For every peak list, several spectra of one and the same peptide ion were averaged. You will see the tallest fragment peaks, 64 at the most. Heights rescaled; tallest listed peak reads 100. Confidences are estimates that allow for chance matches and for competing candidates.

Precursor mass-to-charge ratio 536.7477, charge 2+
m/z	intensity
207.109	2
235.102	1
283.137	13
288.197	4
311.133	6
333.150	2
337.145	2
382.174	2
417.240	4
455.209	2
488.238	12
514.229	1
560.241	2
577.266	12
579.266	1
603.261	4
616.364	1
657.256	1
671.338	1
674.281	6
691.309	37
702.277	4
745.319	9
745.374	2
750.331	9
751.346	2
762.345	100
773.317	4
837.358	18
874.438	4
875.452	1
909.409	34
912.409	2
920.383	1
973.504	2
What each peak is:
m/z 288.197: y2
m/z 417.240: y3
m/z 577.266: y4
m/z 691.309: y5
m/z 762.345: y6
m/z 909.409: y7
m/z 455.209: y7++
m/z 311.133: b2
m/z 382.174: b3
m/z 560.241: y4-NH3
m/z 674.281: y5-NH3
m/z 745.319: y6-NH3
m/z 283.137: a2
m/z 333.150: internal FAN
Proposed peptide: YFANC[Carbamidomethyl]ELR
Conf.: secure
PTMs: carbamidomethylation on C5; Bond coverage: 6 of 7; Residues the ladder does not order: L7-R8

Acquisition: The sample was taken from Zea mays. The data were collected using CID fragmentation.